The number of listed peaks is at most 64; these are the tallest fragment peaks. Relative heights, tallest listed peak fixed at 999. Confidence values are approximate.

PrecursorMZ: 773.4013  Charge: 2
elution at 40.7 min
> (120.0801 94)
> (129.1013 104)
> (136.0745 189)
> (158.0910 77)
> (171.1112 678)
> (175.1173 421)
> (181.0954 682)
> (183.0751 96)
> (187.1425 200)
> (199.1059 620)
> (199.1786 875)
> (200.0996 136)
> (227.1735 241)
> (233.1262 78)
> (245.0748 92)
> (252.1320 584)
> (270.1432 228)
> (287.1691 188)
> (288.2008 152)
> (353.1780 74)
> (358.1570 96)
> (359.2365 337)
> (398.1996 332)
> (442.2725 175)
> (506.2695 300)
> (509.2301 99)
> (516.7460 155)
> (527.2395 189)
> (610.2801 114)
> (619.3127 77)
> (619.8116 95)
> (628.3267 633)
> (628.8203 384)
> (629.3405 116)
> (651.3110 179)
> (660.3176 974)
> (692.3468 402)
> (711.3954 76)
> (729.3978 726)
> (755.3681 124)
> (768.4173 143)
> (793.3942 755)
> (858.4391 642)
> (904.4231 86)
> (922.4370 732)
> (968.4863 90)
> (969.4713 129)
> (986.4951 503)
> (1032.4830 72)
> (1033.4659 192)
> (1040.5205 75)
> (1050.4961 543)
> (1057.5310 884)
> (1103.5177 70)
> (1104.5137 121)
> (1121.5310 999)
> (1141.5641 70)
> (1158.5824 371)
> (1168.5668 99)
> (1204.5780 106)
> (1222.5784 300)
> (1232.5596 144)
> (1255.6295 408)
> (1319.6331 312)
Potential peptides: {"IIPTAQETWM(ox)ALR": "almost certain, 99%"}
Modifications: oxidation on M10
Calculated mass: 1544.8021 Da
Backbone bonds with an ion: 11 of 12
Species: Homo sapiens
Observed mass: 1544.788 Da
Labelled peaks: {"y1": 175.1173, "y2": 288.2008, "y3": 359.2365, "y4": 506.2695, "y5": 692.3468, "y6": 793.3942, "y7": 922.4370, "y8": 1050.4961, "y9": 1121.5310, "y10": 1222.5784, "y11": 1319.6331, "y11²⁺": 660.3176, "b2": 227.1735, "y1-NH3": 158.0910, "y4-CH4SO": 442.2725, "y6-CH4SO": 729.3978, "y7-CH4SO": 858.4391, "y7-H2O": 904.4231, "y8-CH4SO": 986.4951, "y8-H2O": 1032.4830, "y8-NH3": 1033.4659, "y8-H2O²⁺": 516.7460, "y9-CH4SO": 1057.5310, "y9-H2O": 1103.5177, "y9-NH3": 1104.5137, "y10-CH4SO": 1158.5824, "y10-H2O": 1204.5780, "y11-CH4SO": 1255.6295, "y11-H2O²⁺": 651.3110, "a2": 199.1786, "int(PT-CO)": 171.1112, "int(PT-H2O)": 181.0954, "int(PT)": 199.1059, "int(AQ)": 200.0996, "int(PTA-H2O)": 252.1320, "int(PTA)": 270.1432, "int(PTAQ)": 398.1996, "int(PTAQE)": 527.2395}

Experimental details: Biological source: Homo sapiens. Method used for fragmentation: HCD.